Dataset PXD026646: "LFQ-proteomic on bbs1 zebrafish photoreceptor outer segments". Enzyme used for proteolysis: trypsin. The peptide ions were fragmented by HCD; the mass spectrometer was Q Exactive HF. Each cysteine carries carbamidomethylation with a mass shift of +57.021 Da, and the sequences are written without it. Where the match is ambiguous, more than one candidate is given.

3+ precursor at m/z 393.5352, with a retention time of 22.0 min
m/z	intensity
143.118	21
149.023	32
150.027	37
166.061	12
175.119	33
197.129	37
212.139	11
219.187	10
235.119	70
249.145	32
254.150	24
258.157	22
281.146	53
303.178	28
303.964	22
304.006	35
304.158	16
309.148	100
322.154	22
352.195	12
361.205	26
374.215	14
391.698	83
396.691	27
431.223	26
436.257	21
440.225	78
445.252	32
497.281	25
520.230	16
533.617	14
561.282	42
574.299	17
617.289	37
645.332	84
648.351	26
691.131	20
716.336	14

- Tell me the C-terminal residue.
  Arginine [R].

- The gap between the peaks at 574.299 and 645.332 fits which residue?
  Gap: 71.033 | Match: alanine (A) | Residue mass: 71.037

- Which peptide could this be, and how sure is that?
  #1 EGIPHAEAAQR - 0.99

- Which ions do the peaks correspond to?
  175.119 -> y1, 303.178 -> y2, 374.215 -> y3, 391.698 -> y7^2, 431.223 -> y8-18^2, 440.225 -> y8^2, 445.252 -> y4, 574.299 -> y5, 645.332 -> y6, 716.336 -> b7-18

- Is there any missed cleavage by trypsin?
  No.

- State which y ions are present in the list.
  y1, y2, y3, y4, y5, y6, y7 and y8.